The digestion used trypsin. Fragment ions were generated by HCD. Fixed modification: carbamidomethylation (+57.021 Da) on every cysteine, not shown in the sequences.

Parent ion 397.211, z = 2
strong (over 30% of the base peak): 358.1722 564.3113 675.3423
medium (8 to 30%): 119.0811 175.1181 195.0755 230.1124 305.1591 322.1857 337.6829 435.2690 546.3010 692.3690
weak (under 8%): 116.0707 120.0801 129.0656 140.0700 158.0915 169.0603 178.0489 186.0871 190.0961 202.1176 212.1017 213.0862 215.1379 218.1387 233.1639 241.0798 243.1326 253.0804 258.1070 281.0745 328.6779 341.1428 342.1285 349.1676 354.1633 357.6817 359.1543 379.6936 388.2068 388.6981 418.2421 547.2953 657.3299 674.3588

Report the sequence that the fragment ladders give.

The precursor ion at m/z 397.211 carries charge 2+, so its neutral mass is 792.407 Da.

y series read C-terminus first; origin at water plus a proton (19.018):
y1 175.1181: +156.1003 = R
y2 322.1857: +147.0676 = F
y3 435.2690: +113.0833 = L/I
y4 564.3113: +129.0423 = E
y5 692.3690: +128.0577 = Q
Final y -> MH+: 101.05 = T

The b ladder begins at 1.007 (a proton) and is read from the N-terminus:
b2 230.1124: +229.1051 = a gap that may be Q + T (this step gives no order)
b3 359.1543: +129.0419 = E
Last b -> MH+ - H2O (whole peptide): 416.25 = residues not identified by this step

TQELFR is the matched peptide, and its calculated mass is 792.413 Da. The steps do not tell L from I, so the letters chosen there are not shown by the ladders.

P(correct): 99%
Interpreted peaks: 564.3113 [y4]; 675.3423 [y5-NH3]; 435.2690 [y3]; 322.1857 [y2]; 230.1124 [b2]; 337.6829 [y5-H2O^2]; 175.1181 [y1]; 692.3690 [y5]; 546.3010 [y4-H2O]; 305.1591 [y2-NH3]; 120.0801 [F immonium]; 212.1017 [b2-H2O]; 359.1543 [b3]; 158.0915 [y1-NH3]; 213.0862 [b2-NH3]; 202.1176 [a2]; 243.1326 [internal-EL]; 418.2421 [y3-NH3]; 674.3588 [y5-H2O]; 388.6981 [precursor-NH3^2]; 388.2068 [precursor-H2O^2]; 215.1379 [internal-EL-CO]; 341.1428 [b3-H2O]; 258.1070 [internal-QE]; 342.1285 [b3-NH3]